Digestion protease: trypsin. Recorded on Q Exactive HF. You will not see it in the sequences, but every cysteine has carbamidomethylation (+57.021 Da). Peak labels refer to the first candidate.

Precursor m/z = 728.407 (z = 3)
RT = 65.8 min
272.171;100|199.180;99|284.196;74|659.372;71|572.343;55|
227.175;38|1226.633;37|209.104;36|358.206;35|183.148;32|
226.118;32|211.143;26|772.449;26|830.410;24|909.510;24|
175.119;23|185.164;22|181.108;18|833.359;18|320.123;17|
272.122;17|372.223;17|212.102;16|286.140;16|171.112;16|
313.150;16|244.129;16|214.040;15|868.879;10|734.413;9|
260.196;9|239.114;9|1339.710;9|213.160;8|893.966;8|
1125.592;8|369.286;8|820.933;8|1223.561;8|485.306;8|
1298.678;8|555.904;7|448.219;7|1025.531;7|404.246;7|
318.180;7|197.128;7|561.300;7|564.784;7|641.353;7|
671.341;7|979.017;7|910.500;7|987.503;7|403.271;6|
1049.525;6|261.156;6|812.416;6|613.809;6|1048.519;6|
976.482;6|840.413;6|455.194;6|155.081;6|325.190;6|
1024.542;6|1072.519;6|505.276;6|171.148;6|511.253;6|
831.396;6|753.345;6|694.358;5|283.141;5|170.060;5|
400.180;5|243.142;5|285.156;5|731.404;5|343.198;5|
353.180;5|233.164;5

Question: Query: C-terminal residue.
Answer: Lysine (K)

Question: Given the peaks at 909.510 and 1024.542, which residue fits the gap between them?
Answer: A residue mass of 115.027, that of aspartate (D), matches the observed gap of 115.032.

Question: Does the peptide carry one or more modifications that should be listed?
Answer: No, none to report.

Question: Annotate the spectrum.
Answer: 199.180 = a2, 284.196 = b3, 659.372 = y7, 572.343 = y6, 227.175 = b2, 1226.633 = y12, 226.118 = internal-PAG, 772.449 = y8, 909.510 = y9, 320.123 = internal-FGD, 313.150 = internal-SPAG, 734.413 = y14++, 260.196 = y2, 1339.710 = y13, 893.966 = y17++, 1125.592 = y11, 448.219 = internal-FGDK, 404.246 = y4, 318.180 = internal-GLF, 641.353 = y7-H2O, 979.017 = y19++, 1024.542 = y10

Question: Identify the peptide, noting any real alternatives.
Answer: ILGLFGDKITTDHISPAGSIK
Match probability: 99%

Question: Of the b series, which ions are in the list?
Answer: b2 and b3.

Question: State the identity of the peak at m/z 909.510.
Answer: Identity of m/z 909.510: y9 - the last 9 residues (HISPAGSIK), charge 1+.

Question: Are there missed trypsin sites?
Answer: 1 altogether: after K8.